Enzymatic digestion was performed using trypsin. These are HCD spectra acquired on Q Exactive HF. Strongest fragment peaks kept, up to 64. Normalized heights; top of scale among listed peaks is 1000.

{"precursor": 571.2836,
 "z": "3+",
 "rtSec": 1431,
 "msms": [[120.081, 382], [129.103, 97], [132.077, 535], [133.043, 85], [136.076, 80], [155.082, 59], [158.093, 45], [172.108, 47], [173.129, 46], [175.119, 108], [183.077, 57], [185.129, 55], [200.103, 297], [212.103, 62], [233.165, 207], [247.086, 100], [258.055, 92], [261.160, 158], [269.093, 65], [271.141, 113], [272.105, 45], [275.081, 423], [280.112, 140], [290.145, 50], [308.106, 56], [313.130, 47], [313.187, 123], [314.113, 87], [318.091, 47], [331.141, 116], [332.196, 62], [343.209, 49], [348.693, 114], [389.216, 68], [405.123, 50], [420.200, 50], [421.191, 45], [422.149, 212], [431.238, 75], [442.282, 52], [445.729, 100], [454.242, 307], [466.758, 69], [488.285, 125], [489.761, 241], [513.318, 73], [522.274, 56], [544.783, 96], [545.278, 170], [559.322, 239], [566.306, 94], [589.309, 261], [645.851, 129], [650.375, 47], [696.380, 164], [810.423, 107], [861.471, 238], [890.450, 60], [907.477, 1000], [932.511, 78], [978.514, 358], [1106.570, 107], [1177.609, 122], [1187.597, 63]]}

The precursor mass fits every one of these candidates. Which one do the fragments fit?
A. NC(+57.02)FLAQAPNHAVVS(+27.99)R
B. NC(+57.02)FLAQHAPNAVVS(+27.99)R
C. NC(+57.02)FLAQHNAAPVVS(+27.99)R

Candidate A. Looking at matched b and y ions, we get 18 for A, 13 for B and 12 for C.

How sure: 0.90
Peak identities: 175.119 = y1; 290.145 = y2; 389.216 = y3; 488.285 = y4; 559.322 = y5; 696.380 = y6; 348.693 = y6++; 810.423 = y7; 907.477 = y8; 454.242 = y8++; 978.514 = y9; 489.761 = y9++; 1106.570 = y10; 1177.609 = y11; 589.309 = y11++; 645.851 = y12++; 275.081 = b2; 422.149 = b3; 158.093 = y1-NH3; 890.450 = y8-NH3; 445.729 = y8-NH3++; 544.783 = y10-H2O++; 545.278 = y10-NH3++; 258.055 = b2-NH3; 405.123 = b3-NH3; 247.086 = a2; 172.108 = internal AQ-CO; 185.129 = internal LA; 200.103 = internal AQ; 212.103 = internal PN; 233.165 = internal FL-CO; 261.160 = internal FL; 271.141 = internal AQA; 280.112 = internal C(+57.02)F-CO; 308.106 = internal C(+57.02)F; 313.187 = internal LAQ; 332.196 = internal FLA; 420.200 = internal APNH; 421.191 = internal C(+57.02)FL; 120.081 = immonium F; 133.043 = immonium C(cam)